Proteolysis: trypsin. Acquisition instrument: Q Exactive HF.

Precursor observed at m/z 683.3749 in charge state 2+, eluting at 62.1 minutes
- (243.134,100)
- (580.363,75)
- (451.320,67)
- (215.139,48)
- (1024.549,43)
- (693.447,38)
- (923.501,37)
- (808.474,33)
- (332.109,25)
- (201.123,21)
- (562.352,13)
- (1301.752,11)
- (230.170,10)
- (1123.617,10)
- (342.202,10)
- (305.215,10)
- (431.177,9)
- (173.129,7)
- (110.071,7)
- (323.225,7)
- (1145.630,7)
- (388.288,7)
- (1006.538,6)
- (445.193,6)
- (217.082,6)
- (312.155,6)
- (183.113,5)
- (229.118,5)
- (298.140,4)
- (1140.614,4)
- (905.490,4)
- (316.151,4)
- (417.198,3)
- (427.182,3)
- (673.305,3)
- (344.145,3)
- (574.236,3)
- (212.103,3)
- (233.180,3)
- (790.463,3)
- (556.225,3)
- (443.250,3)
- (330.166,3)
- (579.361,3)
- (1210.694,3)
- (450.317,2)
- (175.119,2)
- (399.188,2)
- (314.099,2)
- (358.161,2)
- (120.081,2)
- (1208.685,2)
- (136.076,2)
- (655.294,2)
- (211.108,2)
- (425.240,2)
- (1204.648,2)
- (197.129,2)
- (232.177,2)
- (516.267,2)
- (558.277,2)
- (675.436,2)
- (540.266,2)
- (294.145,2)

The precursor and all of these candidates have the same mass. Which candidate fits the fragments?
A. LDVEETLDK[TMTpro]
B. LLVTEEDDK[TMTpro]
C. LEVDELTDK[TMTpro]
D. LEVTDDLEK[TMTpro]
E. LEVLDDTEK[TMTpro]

The answer is LEVTDDLEK[TMTpro], option D. Compare the matched b and y ions: 2 for A, 1 for B, 5 for C, 12 for D and 6 for E.

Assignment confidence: near certain
Fragment ions: 173.129 is VT-CO internal, 183.113 is VT-H2O internal, 201.123 is VT internal, 211.108 is EV-H2O internal, 215.139 is a2, 217.082 is TD internal, 229.118 is EV internal, 243.134 is b2, 298.140 is VTD-H2O internal, 305.215 is cleaved tag, 312.155 is EVT-H2O internal, 314.099 is TDD-H2O internal, 316.151 is VTD internal, 330.166 is EVT internal, 332.109 is TDD internal, 342.202 is b3, 344.145 is DDL internal, 358.161 is DLE internal, 425.240 is b4-H2O, 431.177 is VTDD internal, 443.250 is b4, 445.193 is EVTD internal, 451.320 is y1, 540.266 is b5-H2O, 558.277 is b5, 562.352 is y2-H2O, 580.363 is y2, 655.294 is b6-H2O, 673.305 is b6, 675.436 is y3-H2O, 693.447 is y3, 790.463 is y4-H2O, 808.474 is y4, 905.490 is y5-H2O, 923.501 is y5, 1006.538 is y6-H2O, 1024.549 is y6, 1123.617 is y7